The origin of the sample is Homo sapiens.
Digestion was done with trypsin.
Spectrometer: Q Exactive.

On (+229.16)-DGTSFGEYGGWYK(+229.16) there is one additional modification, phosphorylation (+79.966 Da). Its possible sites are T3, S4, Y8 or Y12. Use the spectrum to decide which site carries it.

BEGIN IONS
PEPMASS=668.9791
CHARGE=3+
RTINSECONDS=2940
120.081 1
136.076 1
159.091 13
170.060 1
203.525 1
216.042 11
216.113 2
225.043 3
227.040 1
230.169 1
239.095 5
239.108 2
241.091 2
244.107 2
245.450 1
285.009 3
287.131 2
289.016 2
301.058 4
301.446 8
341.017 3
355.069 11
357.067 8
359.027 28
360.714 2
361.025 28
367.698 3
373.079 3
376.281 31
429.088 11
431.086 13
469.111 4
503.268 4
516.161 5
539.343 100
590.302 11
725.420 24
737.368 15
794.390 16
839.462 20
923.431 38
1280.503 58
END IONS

Localized to Y8: (+229.16)-DGTSFGEY(+79.97)GGWYK(+229.16). The signal assigned to b5 at 737.368, b6 at 794.390 and b7 at 923.431 is compatible with Y8 and not with S4. The observation of y2 at 539.343, y3 at 725.420 and b10 at 1280.503 is consistent with Y8 and inconsistent with Y12. The modification must be on Y8, not on T3, to fit b5 at 737.368, b6 at 794.390 and b7 at 923.431.

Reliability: 0.99
Peak identities:
| m/z | ion |
|---|---|
| 120.081 | F immonium |
| 136.076 | Y immonium |
| 159.091 | W immonium |
| 216.042 | Y(ph) immonium |
| 216.113 | internal GW-CO |
| 230.169 | cleaved tag |
| 244.107 | internal GW |
| 301.058 | internal Y(+79.97)G |
| 355.069 | internal EY(+79.97)-H2O |
| 373.079 | internal EY(+79.97) |
| 376.281 | y1 |
| 503.268 | b3 |
| 539.343 | y2 |
| 590.302 | b4 |
| 725.420 | y3 |
| 737.368 | b5 |
| 794.390 | b6 |
| 839.462 | y5 |
| 923.431 | b7 |
| 1280.503 | b10 |